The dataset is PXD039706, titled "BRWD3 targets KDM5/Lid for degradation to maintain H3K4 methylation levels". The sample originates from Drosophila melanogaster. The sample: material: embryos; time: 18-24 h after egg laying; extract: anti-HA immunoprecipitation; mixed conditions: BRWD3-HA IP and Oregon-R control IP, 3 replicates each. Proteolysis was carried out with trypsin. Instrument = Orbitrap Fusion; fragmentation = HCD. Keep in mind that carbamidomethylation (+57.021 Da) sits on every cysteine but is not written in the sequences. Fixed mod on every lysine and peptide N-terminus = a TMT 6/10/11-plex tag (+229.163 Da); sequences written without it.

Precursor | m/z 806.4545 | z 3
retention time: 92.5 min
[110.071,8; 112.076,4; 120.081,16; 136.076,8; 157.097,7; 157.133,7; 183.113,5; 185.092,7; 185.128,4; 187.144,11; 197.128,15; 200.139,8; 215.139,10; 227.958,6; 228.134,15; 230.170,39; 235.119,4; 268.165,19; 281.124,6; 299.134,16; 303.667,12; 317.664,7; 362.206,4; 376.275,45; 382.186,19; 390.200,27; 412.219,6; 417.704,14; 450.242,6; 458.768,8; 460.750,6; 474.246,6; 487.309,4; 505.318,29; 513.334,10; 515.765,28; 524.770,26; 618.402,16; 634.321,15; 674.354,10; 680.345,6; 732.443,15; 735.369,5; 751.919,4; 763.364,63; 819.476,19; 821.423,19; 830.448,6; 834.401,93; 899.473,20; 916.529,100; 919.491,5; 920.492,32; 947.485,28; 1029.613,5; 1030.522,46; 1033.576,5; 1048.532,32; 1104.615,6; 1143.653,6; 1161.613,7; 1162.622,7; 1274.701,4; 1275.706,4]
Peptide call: CPFEAITIINLPSNLEK
Chance of being right: 99%
Other contenders: nothing close
Modifications: only the fixed ones
Monoisotopic mass: 2416.3442 Da
Mass error: -1.0 ppm
Bonds covered: 15 of 16
From protein: Protein Pixie (pix, Q9VSS1)
Organism: Drosophila melanogaster
Measured neutral mass: 2416.342 Da
Residues the ladder does not order: P2-F3
Peak identities:
- imm(F), 120.081
- internal PS-CO, 157.097
- internal AI-CO, 157.133
- internal PS, 185.092
- internal AI, 185.128
- internal IT-CO, 187.144
- internal IT-H2O, 197.128
- internal IN-CO, 200.139
- internal IT, 215.139
- internal IN, 228.134
- cleaved tag, 230.170
- internal PSN-H2O, 281.124
- internal PSN, 299.134
- a1, 362.206
- y1, 376.275
- b1, 390.200
- internal NLPS, 412.219
- y6^2+, 458.768
- y2-H2O, 487.309
- y2, 505.318
- y3, 618.402
- b3, 634.321
- y4, 732.443
- a4, 735.369
- b4, 763.364
- y5, 819.476
- b5, 834.401
- y6, 916.529
- a6, 919.491
- b6, 947.485
- y7, 1029.613
- b7-H2O, 1030.522
- b7, 1048.532
- y8, 1143.653
- b8, 1161.613
- b8 13C, 1162.622
- b9, 1274.701
- b9 13C, 1275.706